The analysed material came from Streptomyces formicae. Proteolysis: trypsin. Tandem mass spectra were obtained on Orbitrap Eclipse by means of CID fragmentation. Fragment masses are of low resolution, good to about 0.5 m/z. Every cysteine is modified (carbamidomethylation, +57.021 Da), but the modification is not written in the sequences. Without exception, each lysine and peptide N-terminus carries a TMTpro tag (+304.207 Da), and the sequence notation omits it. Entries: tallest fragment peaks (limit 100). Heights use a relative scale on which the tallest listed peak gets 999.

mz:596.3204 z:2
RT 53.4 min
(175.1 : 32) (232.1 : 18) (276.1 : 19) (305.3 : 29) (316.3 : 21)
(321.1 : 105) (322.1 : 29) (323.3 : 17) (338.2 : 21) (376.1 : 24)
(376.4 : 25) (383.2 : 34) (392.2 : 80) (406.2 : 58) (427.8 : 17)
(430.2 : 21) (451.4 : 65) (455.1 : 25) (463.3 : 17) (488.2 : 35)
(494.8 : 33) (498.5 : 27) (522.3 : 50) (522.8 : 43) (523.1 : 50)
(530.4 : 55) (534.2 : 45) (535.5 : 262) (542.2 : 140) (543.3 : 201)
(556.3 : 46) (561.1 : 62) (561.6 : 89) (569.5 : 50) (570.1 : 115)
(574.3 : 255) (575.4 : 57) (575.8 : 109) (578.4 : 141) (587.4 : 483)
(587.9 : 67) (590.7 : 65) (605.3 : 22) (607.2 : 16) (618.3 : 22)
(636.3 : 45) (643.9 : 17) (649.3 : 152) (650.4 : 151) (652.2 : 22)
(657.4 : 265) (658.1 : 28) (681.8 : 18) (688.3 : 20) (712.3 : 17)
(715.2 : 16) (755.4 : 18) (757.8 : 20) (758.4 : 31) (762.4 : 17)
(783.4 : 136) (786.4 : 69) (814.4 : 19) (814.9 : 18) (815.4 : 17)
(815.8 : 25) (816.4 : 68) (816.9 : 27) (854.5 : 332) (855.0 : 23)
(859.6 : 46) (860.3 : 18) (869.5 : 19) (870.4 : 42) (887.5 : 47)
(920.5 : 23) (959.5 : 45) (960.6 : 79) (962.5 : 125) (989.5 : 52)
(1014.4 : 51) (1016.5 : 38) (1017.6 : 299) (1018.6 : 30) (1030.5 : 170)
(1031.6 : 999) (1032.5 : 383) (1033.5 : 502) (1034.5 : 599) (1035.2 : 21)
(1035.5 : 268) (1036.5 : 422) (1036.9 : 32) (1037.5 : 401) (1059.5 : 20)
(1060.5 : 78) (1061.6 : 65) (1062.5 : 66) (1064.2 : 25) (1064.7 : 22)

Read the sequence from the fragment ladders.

Precursor: m/z 596.3204; charge: 2+; neutral mass: 1190.626 Da.

y ladder, starting at 19.018 for water plus a proton, read from the C-terminus:
y1 175.1: +156.1 = R
y2 338.2: +163.1 = Y
y4 556.3: +218.1 = a gap (could be A + F, or A + M(+15.99), or M + S, in either order)
y5 657.4: +101.1 = T
y6 786.4: +129.0 = E
Subtracting the last y ion from MH+: 405.2 = T with the terminal +304.21

b series read N-terminus first; origin at a proton (1.007):
b1 406.2: +405.2 = T with the terminal +304.21
b2 535.5: +129.3 = E
b3 636.3: +100.8 = T
b4 783.4: +147.1 = F
b5 854.5: +71.1 = A
b6 1017.6: +163.1 = Y
From the last b ion to the whole peptide (MH+ - H2O): 156.0 = R

Match = TETFAYR, mass (calc.) = 1190.626 Da.

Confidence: 99%
Fragment ions:
ion	m/z
y(1)	175.1
y(2)-NH3	321.1
y(2)	338.2
y(3)-NH3	392.2
b(1)	406.2
b(2)	535.5
y(4)	556.3
p-H2O^2	587.4
b(3)-H2O	618.3
b(3)	636.3
y(5)	657.4
b(4)	783.4
y(6)	786.4
b(5)	854.5
b(6)	1017.6
b(6)+i	1018.6